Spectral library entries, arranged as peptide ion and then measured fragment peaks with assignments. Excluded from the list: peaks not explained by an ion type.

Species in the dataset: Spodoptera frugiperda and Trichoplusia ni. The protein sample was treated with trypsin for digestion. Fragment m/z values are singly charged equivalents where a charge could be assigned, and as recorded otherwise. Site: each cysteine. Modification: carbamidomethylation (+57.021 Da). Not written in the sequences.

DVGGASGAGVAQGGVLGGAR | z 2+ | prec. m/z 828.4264
175.120 4 y1+
186.087 3 internal QG
187.108 12 a2+
215.103 6 b2+
216.097 2 internal GAS
272.125 3 b3+
273.120 5 internal GGAS
303.178 3 y3+
329.145 10 b4+
360.200 14 y4+
372.188 10 a5+
400.181 10 b5+
469.202 3 b6-H2O+
473.284 12 y5+
487.214 3 b6+
526.222 2 b7-H2O+
544.239 3 b7+
572.356 2 y6+
597.266 4 b8-H2O+
615.273 4 b8+
629.377 7 y7+
654.287 6 b9-H2O+
672.294 5 b9+
686.396 40 y8+
753.350 2 b10-H2O+
771.365 4 b10+
797.429 5 y9-NH3+
814.454 34 y9+
868.465 5 y10-NH3+
885.491 100 y10+
984.559 20 y11+
1024.556 5 y12-NH3+
1041.581 87 y12+
1112.618 25 y13+
1152.618 2 y14-NH3+
1169.639 56 y14+
1238.654 2 y15-H2O+
1256.671 60 y15+
1327.710 10 y16+
1384.737 3 y17+
1441.750 12 y18+
Probability: 99%